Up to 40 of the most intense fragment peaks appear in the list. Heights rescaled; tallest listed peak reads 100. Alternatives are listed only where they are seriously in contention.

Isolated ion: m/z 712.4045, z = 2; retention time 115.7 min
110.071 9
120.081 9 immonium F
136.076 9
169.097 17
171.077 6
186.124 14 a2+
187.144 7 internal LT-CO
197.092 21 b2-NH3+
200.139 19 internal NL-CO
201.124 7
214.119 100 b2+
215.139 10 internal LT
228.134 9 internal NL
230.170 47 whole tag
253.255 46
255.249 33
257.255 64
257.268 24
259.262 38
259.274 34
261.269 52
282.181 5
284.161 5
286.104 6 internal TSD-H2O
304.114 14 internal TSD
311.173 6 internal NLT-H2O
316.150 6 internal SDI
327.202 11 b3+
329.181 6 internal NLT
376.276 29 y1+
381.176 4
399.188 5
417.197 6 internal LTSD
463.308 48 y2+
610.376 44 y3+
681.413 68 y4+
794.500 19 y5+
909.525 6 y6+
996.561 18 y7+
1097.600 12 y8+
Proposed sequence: VNLTSDIAFSK(tmt)
Conf.: near certain
Modifications: a TMT 6/10/11-plex tag on K11
Chemical formula: C61[13C]4H107N14[15N]O20
Theoretical neutral mass: 1422.7921 Da
Species: Mytilus galloprovincialis
Precursor neutral mass: 1422.794 Da

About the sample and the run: The sample was obtained from Mytilus galloprovincialis. Conditions of this sample: run type: fraction series; material: hemocytes; tmt mix: 5 control and 5 Vibrio splendidus infected pools; fraction: high pH fraction 4. Proteins were proteolysed with trypsin. Tandem mass spectra were obtained on LTQ Orbitrap Elite.